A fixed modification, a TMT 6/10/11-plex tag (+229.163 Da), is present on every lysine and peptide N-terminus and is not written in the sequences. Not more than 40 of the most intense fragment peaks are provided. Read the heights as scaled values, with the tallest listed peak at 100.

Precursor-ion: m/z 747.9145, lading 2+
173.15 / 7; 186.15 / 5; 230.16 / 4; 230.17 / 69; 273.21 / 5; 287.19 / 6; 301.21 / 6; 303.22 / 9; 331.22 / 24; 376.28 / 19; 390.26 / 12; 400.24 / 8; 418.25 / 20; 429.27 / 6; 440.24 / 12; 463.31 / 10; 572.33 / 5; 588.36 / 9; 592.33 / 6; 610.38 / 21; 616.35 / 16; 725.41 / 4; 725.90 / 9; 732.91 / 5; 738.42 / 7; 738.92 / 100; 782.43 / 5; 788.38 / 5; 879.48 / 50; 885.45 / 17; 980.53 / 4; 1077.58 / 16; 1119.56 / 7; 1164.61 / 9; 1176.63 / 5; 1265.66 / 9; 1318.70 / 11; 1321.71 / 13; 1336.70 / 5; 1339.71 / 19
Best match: TSPTPGDFSK (almost certain)
PTMs: only the fixed ones | Chemical formula: C61[13C]8H109N13[15N]2O21 | Precursor error: +0.9 ppm | Matched intensity: 58% | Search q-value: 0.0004 | Order not shown by the fragments: G6-D7
Identified fragments:
mz,ion
230.17,cleaved tag
303.22,a1
331.22,b1
376.28,y1
390.26,a2
400.24,b2-H2O
418.25,b2
440.24,y6(2+)
463.31,y2
588.36,a4
610.38,y3
616.35,b4
782.43,y5
879.48,y6
885.45,b7
980.53,y7
1077.58,y8
1119.56,b9
1164.61,y9

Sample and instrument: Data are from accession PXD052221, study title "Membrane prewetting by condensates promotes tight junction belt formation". The sample originates from Canis lupus familiaris. The enzyme used for digestion was trypsin. Instrument: Orbitrap Fusion Lumos.